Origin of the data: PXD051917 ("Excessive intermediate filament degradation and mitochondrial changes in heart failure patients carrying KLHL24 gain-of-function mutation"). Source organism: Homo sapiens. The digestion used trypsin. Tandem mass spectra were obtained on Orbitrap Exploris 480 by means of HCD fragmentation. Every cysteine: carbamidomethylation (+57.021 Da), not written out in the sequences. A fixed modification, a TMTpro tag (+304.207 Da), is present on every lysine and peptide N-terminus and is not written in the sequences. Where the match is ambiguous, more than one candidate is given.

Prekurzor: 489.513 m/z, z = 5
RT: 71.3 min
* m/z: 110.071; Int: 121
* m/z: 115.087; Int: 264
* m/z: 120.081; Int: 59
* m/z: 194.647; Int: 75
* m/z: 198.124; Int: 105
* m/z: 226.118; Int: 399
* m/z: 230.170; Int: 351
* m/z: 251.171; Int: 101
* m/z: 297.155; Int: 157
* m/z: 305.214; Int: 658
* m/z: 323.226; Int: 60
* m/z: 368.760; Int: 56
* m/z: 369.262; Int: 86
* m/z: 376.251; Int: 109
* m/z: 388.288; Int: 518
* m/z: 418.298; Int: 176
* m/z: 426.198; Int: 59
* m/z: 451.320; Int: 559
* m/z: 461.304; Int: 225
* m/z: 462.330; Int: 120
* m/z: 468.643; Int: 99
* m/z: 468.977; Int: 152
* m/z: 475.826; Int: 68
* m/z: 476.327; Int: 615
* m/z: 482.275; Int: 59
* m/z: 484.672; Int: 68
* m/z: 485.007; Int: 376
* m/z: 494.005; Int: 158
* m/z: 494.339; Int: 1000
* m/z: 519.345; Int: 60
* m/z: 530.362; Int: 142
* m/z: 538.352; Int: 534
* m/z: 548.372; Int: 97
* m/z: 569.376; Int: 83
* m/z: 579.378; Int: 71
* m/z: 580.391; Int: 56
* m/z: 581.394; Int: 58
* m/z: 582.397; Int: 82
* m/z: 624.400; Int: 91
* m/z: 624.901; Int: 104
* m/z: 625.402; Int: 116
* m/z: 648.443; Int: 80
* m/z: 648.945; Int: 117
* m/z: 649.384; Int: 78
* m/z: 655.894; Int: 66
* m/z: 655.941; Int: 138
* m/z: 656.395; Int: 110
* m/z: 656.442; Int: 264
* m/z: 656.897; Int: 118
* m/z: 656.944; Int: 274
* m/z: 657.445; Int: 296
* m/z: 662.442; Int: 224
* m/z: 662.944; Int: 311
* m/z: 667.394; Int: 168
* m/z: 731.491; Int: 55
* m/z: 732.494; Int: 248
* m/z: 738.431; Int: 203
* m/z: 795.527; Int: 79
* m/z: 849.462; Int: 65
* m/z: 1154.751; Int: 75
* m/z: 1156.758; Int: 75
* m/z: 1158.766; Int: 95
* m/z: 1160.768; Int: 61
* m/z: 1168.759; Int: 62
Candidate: LTKPKPQAESK
Estimated confidence: 0.99
PTMs: only the fixed ones; Molecular formula: C86[13C]28H195N19[15N]8O29; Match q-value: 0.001; Protein: Pleiotrophin (PTN, P21246); Residues: 144-154; Order taken from the database: P4-K5, P6-Q7
Peak annotations:
297.155	internal PQA
305.214	whole tag
418.298	b1
426.198	internal PQAE
451.320	y1
476.327	b3++
482.275	y6++
494.339	b5+++
519.345	b2
538.352	y2
569.376	b7+++
649.384	y3-H2O
667.394	y3
732.494	b5-NH3++
738.431	y4
849.462	y5-NH3